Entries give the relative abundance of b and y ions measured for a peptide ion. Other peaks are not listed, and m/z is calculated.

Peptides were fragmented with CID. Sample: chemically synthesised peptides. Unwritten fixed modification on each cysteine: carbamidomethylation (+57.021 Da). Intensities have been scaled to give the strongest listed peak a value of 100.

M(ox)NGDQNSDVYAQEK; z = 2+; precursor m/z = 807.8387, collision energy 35
262.09 Th, 8 = b2
276.16 Th, 8 = y2
319.11 Th, 2 = b3
404.21 Th, 16 = y3
434.13 Th, 15 = b4
475.25 Th, 61 = y4
527.25 Th, 3 = y9²⁺
562.19 Th, 9 = b5
591.28 Th, 2 = y10²⁺
638.31 Th, 100 = y5
648.79 Th, 1 = y11²⁺
676.24 Th, 12 = b6
677.30 Th, 5 = y12²⁺
737.38 Th, 30 = y6
763.27 Th, 7 = b7
852.41 Th, 39 = y7
878.29 Th, 12 = b8
939.44 Th, 42 = y8
977.36 Th, 24 = b9
1053.48 Th, 54 = y9
1140.43 Th, 20 = b10
1181.54 Th, 22 = y10
1211.46 Th, 10 = b11
1296.57 Th, 13 = y11
1339.52 Th, 9 = b12
1353.59 Th, 28 = y12
1467.63 Th, 2 = y13
1468.56 Th, 8 = b13

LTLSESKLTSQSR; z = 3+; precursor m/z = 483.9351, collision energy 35
215.14 Th, 10 = b2
262.15 Th, 1 = y2
415.26 Th, 1 = b4
436.76 Th, 3 = b8²⁺
453.75 Th, 5 = y8²⁺
477.24 Th, 6 = y4
518.28 Th, 5 = y9²⁺
544.30 Th, 1 = b5
561.79 Th, 25 = y10²⁺
578.29 Th, 4 = y5
594.83 Th, 2 = b11²⁺
618.33 Th, 100 = y11²⁺
668.86 Th, 20 = y12²⁺
691.37 Th, 1 = y6

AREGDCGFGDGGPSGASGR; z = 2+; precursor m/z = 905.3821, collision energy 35
357.19 Th, 1 = b3
447.23 Th, 2 = y5
529.24 Th, 44 = b5
631.32 Th, 3 = y7
688.34 Th, 2 = y8
689.27 Th, 2 = b6
727.29 Th, 3 = y16²⁺
745.36 Th, 100 = y9
746.29 Th, 46 = b7
860.39 Th, 4 = y10
893.36 Th, 1 = b8
917.41 Th, 3 = y11
950.38 Th, 1 = b9
1064.48 Th, 2 = y12
1065.41 Th, 77 = b10
1121.50 Th, 3 = y13
1122.43 Th, 4 = b11
1179.45 Th, 2 = b12
1281.53 Th, 32 = y14
1453.58 Th, 2 = y16
1582.62 Th, 1 = y17

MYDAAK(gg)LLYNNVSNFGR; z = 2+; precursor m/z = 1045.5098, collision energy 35
379.21 Th, 8 = y3
410.14 Th, 5 = b3
481.18 Th, 3 = b4
493.25 Th, 11 = y4
552.21 Th, 8 = b5
580.28 Th, 51 = y5
679.35 Th, 15 = y6
769.91 Th, 8 = y12²⁺
793.40 Th, 34 = y7
794.35 Th, 34 = b6
805.43 Th, 3 = y13²⁺
840.94 Th, 7 = y14²⁺
898.46 Th, 14 = y15²⁺
907.43 Th, 93 = b7
958.45 Th, 1 = b16²⁺
979.99 Th, 8 = y16²⁺
1020.52 Th, 50 = b8
1070.50 Th, 99 = y9
1183.58 Th, 100 = b9
1296.67 Th, 59 = y11
1297.62 Th, 46 = b10
1411.67 Th, 4 = b11
1510.74 Th, 19 = b12
1538.81 Th, 13 = y12
1597.77 Th, 4 = b13
1609.84 Th, 4 = y13
1711.81 Th, 5 = b14
1858.88 Th, 7 = b15
1915.90 Th, 2 = b16

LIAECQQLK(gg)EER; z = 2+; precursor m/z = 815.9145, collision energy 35
298.21 Th, 3 = b3
304.16 Th, 13 = y2
427.26 Th, 4 = b4
433.20 Th, 33 = y3
522.78 Th, 1 = y7²⁺
587.29 Th, 2 = b5
602.79 Th, 17 = y8²⁺
667.31 Th, 15 = y9²⁺
675.34 Th, 48 = y4
702.83 Th, 100 = y10²⁺
715.34 Th, 5 = b6
759.37 Th, 45 = y11²⁺
788.43 Th, 30 = y5
843.40 Th, 8 = b7
916.48 Th, 25 = y6
956.49 Th, 12 = b8
1044.54 Th, 20 = y7
1198.62 Th, 20 = b9
1204.57 Th, 28 = y8
1327.67 Th, 6 = b10
1333.62 Th, 9 = y9
1404.65 Th, 13 = y10
1456.71 Th, 7 = b11

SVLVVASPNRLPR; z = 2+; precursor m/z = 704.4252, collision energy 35
272.17 Th, 29 = y2
300.19 Th, 100 = b3
376.73 Th, 9 = y6²⁺
385.26 Th, 29 = y3
399.26 Th, 64 = b4
420.25 Th, 20 = y7²⁺
455.76 Th, 16 = y8²⁺
498.33 Th, 20 = b5
505.30 Th, 27 = y9²⁺
512.30 Th, 2 = b10²⁺
541.36 Th, 9 = y4
554.83 Th, 42 = y10²⁺
568.84 Th, 4 = b11²⁺
569.37 Th, 7 = b6
611.37 Th, 56 = y11²⁺
655.40 Th, 4 = y5
656.40 Th, 7 = b7
660.91 Th, 9 = y12²⁺
752.45 Th, 42 = y6
753.45 Th, 13 = b8
839.48 Th, 36 = y7
910.52 Th, 60 = y8
1009.59 Th, 47 = y9
1023.59 Th, 47 = b10
1108.66 Th, 38 = y10
1136.68 Th, 62 = b11
1221.74 Th, 4 = y11
1233.73 Th, 31 = b12

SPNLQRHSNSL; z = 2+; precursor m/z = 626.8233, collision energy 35
185.09 Th, 4 = b2
219.13 Th, 2 = y2
299.14 Th, 7 = b3
333.18 Th, 7 = y3
348.69 Th, 2 = b6²⁺
357.19 Th, 2 = y6²⁺
412.22 Th, 16 = b4
417.22 Th, 2 = b7²⁺
420.21 Th, 5 = y4
421.22 Th, 2 = y7²⁺
460.74 Th, 16 = b8²⁺
477.76 Th, 9 = y8²⁺
517.76 Th, 70 = b9²⁺
534.78 Th, 44 = y9²⁺
540.28 Th, 11 = b5
557.27 Th, 12 = y5
561.28 Th, 100 = b10²⁺
583.31 Th, 18 = y10²⁺
696.38 Th, 29 = b6
713.37 Th, 13 = y6
833.44 Th, 50 = b7
841.43 Th, 36 = y7
920.47 Th, 15 = b8
954.51 Th, 15 = y8
1034.51 Th, 2 = b9
1068.55 Th, 4 = y9
1165.61 Th, 2 = y10

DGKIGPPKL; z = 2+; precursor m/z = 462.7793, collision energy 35
173.06 Th, 2 = b2
227.65 Th, 3 = y4²⁺
260.20 Th, 7 = y2
284.66 Th, 9 = b6²⁺
301.15 Th, 11 = b3
333.18 Th, 6 = b7²⁺
357.25 Th, 9 = y3
376.76 Th, 12 = y7²⁺
397.23 Th, 41 = b8²⁺
405.27 Th, 90 = y8²⁺
414.23 Th, 40 = b4
454.30 Th, 100 = y4
471.26 Th, 22 = b5
511.32 Th, 60 = y5
568.31 Th, 14 = b6
624.41 Th, 35 = y6
665.36 Th, 14 = b7
752.50 Th, 1 = y7
793.46 Th, 14 = b8
809.52 Th, 1 = y8